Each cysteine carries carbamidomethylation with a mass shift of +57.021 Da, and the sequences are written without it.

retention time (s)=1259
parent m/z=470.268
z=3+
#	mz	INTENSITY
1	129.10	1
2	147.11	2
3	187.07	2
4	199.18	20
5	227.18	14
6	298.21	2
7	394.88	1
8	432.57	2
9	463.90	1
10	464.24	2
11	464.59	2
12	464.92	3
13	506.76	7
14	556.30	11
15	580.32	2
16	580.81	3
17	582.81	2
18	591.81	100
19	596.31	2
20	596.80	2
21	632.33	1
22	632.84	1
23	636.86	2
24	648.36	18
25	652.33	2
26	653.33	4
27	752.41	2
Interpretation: LLAVSEHRIQDK (90%)
Elemental formula: C61H105N19O19; Theoretical neutral mass: 1407.7834 Da; Explained intensity: 88%; Order not shown by the fragments: S5-D11
Matched peaks: y10++ (591.81); a2 (199.18); y11++ (648.36); b2 (227.18); y9++ (556.30); y8++ (506.76); precursor-NH3+++ iso1 (464.92); y10-H2O++ (582.81); precursor-NH3+++ (464.59); b3 (298.21); y11+++ (432.57); y1 (147.11); y10+++ (394.88); y1-H2O (129.10)

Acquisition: Fragmentation type: HCD. No biological sample was used; the peptides were synthesised.